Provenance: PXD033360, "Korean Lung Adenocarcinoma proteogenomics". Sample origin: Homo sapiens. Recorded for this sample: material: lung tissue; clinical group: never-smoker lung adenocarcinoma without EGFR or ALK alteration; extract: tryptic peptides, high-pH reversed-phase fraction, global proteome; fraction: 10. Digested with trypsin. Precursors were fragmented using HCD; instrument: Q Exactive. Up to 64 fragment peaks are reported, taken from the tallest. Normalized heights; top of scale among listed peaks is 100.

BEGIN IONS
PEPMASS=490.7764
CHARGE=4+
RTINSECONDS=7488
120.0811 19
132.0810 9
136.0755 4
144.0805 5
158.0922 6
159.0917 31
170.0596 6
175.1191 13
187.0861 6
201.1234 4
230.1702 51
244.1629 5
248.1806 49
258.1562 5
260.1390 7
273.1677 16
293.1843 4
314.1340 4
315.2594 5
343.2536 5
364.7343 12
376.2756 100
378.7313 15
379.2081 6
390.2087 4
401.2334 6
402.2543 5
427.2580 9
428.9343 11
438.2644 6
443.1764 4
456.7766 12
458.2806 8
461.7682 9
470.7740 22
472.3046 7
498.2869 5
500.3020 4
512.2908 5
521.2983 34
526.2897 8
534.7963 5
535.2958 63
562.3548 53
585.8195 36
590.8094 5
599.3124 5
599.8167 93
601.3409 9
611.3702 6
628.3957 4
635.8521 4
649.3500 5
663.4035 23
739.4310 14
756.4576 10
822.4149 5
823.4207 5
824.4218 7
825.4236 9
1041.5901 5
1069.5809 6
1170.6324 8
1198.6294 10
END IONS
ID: [TMT6plex]-RELQPSEEVTWK[TMT6plex], 0.99
Formula: C82[13C]8H144N20[15N]2O26; Share of listed intensity explained: 63%; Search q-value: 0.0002; Protein: NADH dehydrogenase [ubiquinone] 1 beta subcomplex subunit 1 (NDUFB1, O75438); Species: Homo sapiens; Neutral mass: 1959.076 Da; Residues the ladder does not order: R1-L3
Annotation:
376.2756 → y1
599.8167 → b8 2+
535.2958 → b7 2+
562.3548 → y2
230.1702 → intact tag
159.0917 → imm W
663.4035 → y3
470.7740 → b6 2+
273.1677 → y2-NH3 2+
378.7313 → b4 2+
739.4310 → b4-NH3
756.4576 → b4
1198.6294 → b8
461.7682 → b6-H2O 2+
427.2580 → b5 2+
1170.6324 → a8
526.2897 → b7-H2O 2+
611.3702 → b3-NH3
1069.5809 → b7
1041.5901 → a7
649.3500 → b9 2+
498.2869 → b2-NH3
590.8094 → b8-H2O 2+
628.3957 → b3
314.1340 → int(PSE)
443.1764 → int(PSEE)
201.1234 → int(VT)